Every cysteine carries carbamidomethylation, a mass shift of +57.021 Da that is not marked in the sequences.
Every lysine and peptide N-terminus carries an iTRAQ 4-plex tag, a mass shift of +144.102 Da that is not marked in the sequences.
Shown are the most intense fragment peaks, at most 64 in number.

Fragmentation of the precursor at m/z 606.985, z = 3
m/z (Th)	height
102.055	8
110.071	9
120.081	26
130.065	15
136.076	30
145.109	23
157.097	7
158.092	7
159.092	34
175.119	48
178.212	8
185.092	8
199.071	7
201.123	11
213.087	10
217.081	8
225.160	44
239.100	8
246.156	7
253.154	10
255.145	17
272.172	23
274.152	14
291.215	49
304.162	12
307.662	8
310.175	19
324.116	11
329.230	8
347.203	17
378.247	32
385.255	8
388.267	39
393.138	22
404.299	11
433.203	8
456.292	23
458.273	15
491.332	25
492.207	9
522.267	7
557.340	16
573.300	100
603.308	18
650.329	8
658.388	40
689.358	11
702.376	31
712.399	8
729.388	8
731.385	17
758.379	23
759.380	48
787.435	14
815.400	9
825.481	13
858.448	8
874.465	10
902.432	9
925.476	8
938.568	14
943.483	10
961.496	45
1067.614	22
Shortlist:
- ALEDWVSSETTALPR (99%)
Formula: C77[13C]3H127N20[15N]O27
Calculated mass: 1817.9281 Da
Share of listed intensity explained: 46%
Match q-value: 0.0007
Measured neutral mass: 1817.933 Da
Order taken from the database: A1-L2
Ion assignments:
imm E 102.06
cleaved tag 145.11
y1-NH3 158.09
imm W 159.09
y1 175.12
SE-H2O internal 199.07
SE internal 217.08
y2-NH3 255.15
y2 272.17
b2 329.23
y3 385.26
y4 456.29
b3 458.27
y10-NH3²⁺ 522.27
y5 557.34
b4 573.30
y6 658.39
a5 731.39
b5 759.38
y7 787.44
b6 858.45
y8 874.47
y9-H2O 943.48
y9 961.50

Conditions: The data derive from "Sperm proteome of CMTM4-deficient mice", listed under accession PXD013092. The sample was prepared from Mus musculus. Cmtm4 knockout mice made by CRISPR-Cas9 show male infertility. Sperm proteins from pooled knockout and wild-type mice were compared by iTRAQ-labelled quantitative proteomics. Experimental condition: material: sperm; itraq mix: Cmtm4 knockout and wild type. Protease used: trypsin. Acquisition was done on Q Exactive.